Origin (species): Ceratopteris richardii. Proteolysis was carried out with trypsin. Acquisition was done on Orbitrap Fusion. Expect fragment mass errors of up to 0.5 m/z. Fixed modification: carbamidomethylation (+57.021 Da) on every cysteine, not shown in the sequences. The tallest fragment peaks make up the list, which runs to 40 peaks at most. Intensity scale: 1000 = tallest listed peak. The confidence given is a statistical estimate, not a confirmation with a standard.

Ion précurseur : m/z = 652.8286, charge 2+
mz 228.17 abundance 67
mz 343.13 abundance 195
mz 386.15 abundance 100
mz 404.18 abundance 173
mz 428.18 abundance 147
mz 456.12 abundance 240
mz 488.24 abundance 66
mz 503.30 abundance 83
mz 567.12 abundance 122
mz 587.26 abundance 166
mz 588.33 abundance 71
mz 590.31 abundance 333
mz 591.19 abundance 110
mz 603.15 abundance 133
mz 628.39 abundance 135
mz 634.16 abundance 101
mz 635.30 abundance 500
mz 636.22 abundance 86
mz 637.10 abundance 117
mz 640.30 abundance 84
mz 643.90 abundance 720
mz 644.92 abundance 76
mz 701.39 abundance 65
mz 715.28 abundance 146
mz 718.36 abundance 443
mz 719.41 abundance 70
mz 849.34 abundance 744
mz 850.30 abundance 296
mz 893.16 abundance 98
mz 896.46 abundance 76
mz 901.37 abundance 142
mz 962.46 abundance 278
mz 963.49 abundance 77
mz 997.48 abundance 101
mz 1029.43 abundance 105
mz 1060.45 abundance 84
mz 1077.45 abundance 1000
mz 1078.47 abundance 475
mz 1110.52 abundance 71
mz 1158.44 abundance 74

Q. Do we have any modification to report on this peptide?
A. No modifications to list.

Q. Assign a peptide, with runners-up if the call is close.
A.
1. VQDIMQSVQEK, probability 99%

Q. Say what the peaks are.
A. 228.17 is b2, 343.13 is b3, 386.15 is y3-H2O, 404.18 is y3, 428.18 is a4, 456.12 is b4, 503.30 is y4, 587.26 is b5, 588.33 is b5 isotope, 590.31 is y5, 591.19 is y5 isotope, 603.15 is y10++, 643.90 is parent-H2O++, 701.39 is y6-NH3, 715.28 is b6, 718.36 is y6, 719.41 is y6 isotope, 849.34 is y7, 850.30 is y7 isotope, 901.37 is b8, 962.46 is y8, 963.49 is y8 isotope, 1029.43 is b9, 1060.45 is y9-NH3, 1077.45 is y9, 1078.47 is y9 isotope, 1158.44 is b10

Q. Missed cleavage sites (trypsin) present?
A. No missed cleavages.